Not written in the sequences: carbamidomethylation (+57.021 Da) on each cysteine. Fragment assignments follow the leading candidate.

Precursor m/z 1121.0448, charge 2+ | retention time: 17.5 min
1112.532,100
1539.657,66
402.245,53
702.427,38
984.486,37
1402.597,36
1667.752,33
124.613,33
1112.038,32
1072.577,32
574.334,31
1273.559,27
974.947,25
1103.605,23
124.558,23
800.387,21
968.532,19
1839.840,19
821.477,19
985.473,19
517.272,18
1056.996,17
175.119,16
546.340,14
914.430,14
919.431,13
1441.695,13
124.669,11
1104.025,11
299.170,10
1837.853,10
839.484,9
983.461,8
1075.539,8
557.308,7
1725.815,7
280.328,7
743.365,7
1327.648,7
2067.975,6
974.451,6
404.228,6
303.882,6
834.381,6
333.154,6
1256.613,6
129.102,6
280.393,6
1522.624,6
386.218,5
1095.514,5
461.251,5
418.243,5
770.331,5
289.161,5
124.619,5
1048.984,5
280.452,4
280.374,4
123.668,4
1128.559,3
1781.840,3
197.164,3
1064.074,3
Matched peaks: 175.12 y1 +R; 289.16 y2 +N; 402.25 y3 +L; 517.27 y4 +D; 743.37 y6 +PE; 800.39 y7 +G; 914.43 y8 +N; 985.47 y9 +A; 1273.56 y11 +CQ; 1402.60 y12 +E; 1539.66 y13 +H; 770.33 y13(2+); 1667.75 y14 +K; 834.38 y14(2+); 1837.85 y16 +GI; 919.43 y16(2+); 983.46 y17(2+) +Q; 1057.00 y18(2+) +F; 404.23 b3 +KFQ; 461.25 b4 +G; 574.33 b5 +I; 702.43 b6 +K; 839.48 b7 +H; 968.53 b8 +E; 1128.56 b9 +C; 1256.61 b10 +Q; 1327.65 b11 +A; 1441.70 b12 +N; 1839.84 b16; 1095.51 y10-H2O; 1522.62 y13-NH3; 974.45 y17-H2O(2+); 974.95 y17-NH3(2+); 386.22 b3-H2O; 557.31 b5-NH3; 821.48 b7-H2O; 546.34 a5; 1112.04 parent-H2O(2+); 1112.53 parent-NH3(2+); 299.17 internal QGI; 333.15 internal FQG
Suggested sequence: KFQGIKHECQANGPEDLNR (confidence 0.99)
Chemical formula: C94H149N31O31S
Mass error: -0.3 ppm
From protein: Destrin (DSTN, P60981)
Species: Homo sapiens
Observed mass: 2240.075 Da

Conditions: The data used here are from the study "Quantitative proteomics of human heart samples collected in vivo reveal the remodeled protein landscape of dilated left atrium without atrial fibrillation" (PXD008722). Organism of origin: Homo sapiens. Recorded for this sample: material: right atrium biopsy; clinical group: mitral valve regurgitation; fraction: 1. Protein digestion was performed with trypsin. Run on Q Exactive, fragmented with HCD.